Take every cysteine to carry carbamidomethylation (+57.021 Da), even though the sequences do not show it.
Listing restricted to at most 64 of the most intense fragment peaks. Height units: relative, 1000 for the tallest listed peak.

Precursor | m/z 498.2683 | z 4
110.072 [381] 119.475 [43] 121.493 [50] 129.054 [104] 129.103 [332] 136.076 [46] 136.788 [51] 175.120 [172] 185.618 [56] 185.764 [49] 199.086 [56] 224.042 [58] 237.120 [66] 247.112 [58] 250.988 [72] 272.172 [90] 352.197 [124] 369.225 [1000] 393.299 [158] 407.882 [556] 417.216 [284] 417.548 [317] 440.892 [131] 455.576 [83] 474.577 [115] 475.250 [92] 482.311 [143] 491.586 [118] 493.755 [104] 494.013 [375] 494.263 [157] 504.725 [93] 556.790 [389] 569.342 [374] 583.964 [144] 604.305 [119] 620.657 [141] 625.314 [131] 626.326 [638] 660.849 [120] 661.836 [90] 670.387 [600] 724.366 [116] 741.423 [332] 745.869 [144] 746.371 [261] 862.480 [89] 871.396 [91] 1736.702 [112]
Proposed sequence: LKRQEEEQAHATSLPPR (confidence 99%)
PTMs: none
Elemental formula: C84H140N28O28
Theoretical neutral mass: 1989.0392 Da
Share of listed intensity explained: 67%
Cleavages seen: 9 of 16
Protein: Oxysterols receptor LXR-alpha (NR1H3, Q13133)
Order not shown by the fragments: K2-A9
Ion assignments: y(3)+ = 369.225; y(16)+++ = 626.326; y(6)+ = 670.387; b(9)++ = 556.790; Imm-H = 110.072; precursor-NH3++++ = 494.013; y(5)+ = 569.342; y(7)+ = 741.423; b(10)+++ M+1 = 417.548; b(10)+++ = 417.216; b(13)-NH3++ = 746.371; y(1)+ = 175.120; precursor-NH3++++ M+1 = 494.263; b(13)-H2O++ = 745.869; y(4)+ = 482.311; b(11)+++ = 440.892; b(10)++ = 625.314; y(3)-NH3+ = 352.197; b(11)++ = 660.849; b(12)+++ = 474.577; y(2)+ = 272.172

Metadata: Sample species: Homo sapiens. The digesting enzyme was trypsin. The peptide ions were fragmented by HCD.